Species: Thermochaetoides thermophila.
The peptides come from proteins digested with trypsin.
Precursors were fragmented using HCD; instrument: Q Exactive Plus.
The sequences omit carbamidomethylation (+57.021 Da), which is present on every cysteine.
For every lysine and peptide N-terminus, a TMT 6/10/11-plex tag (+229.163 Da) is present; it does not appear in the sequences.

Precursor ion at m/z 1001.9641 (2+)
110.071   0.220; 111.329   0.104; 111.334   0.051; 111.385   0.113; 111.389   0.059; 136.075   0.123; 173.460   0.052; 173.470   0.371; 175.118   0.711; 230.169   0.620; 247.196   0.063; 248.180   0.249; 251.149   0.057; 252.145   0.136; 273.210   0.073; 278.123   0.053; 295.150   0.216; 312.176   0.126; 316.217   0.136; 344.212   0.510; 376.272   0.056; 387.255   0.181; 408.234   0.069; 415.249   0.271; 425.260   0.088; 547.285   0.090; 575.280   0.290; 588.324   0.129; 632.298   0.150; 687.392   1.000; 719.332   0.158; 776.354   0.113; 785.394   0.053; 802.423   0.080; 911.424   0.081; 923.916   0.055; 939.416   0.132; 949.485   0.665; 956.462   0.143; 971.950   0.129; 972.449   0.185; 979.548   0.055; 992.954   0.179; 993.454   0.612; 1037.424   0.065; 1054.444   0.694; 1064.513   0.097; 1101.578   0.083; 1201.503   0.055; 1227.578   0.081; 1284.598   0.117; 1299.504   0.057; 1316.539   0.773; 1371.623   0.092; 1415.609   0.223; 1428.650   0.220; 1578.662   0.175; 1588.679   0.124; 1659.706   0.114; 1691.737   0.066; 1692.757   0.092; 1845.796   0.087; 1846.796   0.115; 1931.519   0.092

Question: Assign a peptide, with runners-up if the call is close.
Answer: NACGSGYDFDVYIHR
Match confidence: 99%

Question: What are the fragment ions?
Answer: 687.39 is y5 | 1316.54 is b10 | 175.12 is y1 | 1054.44 is b8 | 949.49 is y7 | 230.17 is whole tag | 993.45 is precursor-NH3(2+) | 344.21 is b1 | 575.28 is b3 | 415.25 is b2 | 1415.61 is b11 | 1428.65 is y12 | 110.07 is Imm-H | 295.15 is y2-NH3 | 387.26 is a2 | 992.95 is precursor-H2O(2+) | 1578.66 is b12 | 719.33 is b5 | 632.30 is b4 | 316.22 is a1 | 939.42 is b7 | 588.32 is y4 | 312.18 is y2 | 1588.68 is y13 | 136.08 is Imm-Y | 1284.60 is y10 | 1659.71 is y14 | 776.35 is b6 | 1064.51 is y8 | 1371.62 is y11 | 547.29 is a3 | 425.26 is y3 | 911.42 is a7 | 1227.58 is y9 | 802.42 is y6 | 408.23 is y3-NH3 | 1037.42 is b8-NH3 | 1299.50 is b10-NH3 | 251.15 is IH internal | 1201.50 is b9 | 785.39 is y6-NH3

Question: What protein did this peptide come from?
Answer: NADH dehydrogenase [ubiquinone] flavoprotein 1, mitochondrial (CTHT_0040970, G0SA46, Chaetomium thermophilum), residues 211 to 225.